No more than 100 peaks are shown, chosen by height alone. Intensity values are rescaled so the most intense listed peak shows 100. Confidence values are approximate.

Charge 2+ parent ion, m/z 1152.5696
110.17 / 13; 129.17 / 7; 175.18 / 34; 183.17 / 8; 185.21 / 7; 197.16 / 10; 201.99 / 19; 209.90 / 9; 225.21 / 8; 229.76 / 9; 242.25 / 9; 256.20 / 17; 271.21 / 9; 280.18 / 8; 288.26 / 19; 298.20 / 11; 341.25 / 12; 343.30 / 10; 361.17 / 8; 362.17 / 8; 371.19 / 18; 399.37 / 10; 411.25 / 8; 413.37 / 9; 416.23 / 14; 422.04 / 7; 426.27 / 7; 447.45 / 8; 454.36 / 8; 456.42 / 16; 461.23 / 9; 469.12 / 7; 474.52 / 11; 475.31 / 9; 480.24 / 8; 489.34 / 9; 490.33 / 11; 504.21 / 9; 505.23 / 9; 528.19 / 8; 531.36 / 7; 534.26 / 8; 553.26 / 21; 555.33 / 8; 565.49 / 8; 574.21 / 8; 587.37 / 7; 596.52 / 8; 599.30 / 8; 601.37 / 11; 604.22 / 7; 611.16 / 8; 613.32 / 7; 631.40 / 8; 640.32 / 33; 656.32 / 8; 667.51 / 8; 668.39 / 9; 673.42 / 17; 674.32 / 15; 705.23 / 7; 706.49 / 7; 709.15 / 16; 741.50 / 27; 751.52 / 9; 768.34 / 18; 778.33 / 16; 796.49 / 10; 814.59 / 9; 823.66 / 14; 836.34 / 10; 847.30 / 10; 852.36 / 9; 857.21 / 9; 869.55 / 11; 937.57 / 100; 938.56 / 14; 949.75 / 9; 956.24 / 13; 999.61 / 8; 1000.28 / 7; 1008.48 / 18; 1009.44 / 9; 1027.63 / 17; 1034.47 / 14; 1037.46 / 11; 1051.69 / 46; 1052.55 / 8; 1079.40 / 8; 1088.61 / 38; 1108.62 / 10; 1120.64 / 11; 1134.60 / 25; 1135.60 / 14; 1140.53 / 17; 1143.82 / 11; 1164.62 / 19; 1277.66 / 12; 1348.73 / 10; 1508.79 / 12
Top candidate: SNSPWSHC(cam)ALLNPVTSHQLR
Posterior probability: 0.99
Calculated mass: 2303.1229 Da | Matched intensity: 42% | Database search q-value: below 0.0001 | Order not shown by the fragments: S1-N2, S3-H7, P13-V14
Peak annotations: 937.57 = y_8, 1051.69 = y_9, 175.18 = y_1, 640.32 = y_5, 741.50 = y_6, 553.26 = y_4, 1164.62 = y_10, 201.99 = b_2, 288.26 = y_2, 768.34 = a_7, 1027.63 = b_9, 1140.53 = b_10, 778.33 = b_7-18, 416.23 = y_3, 938.56 = y_8 13C, 956.24 = b_8, 110.17 = immonium H, 1277.66 = y_11, 1508.79 = y_13, 1143.82 = precursor-18(2+), 796.49 = b_7, 399.37 = y_3-17, 1348.73 = y_12, 271.21 = b_3-18 or y_2-17, 631.40 = a_6, 555.33 = b_5-17, 1052.55 = y_9 13C, 185.21 = b_2-17

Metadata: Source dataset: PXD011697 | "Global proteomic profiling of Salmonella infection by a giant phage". Sample conditions: organism: Salmonella enterica serovar Typhimurium; material: cells; medium: M9CA medium with glucose. The proteins had been digested by trypsin. Measurements were performed with Orbitrap Fusion Lumos as the instrument. MS2 resolution: low (0.5 m/z tolerance).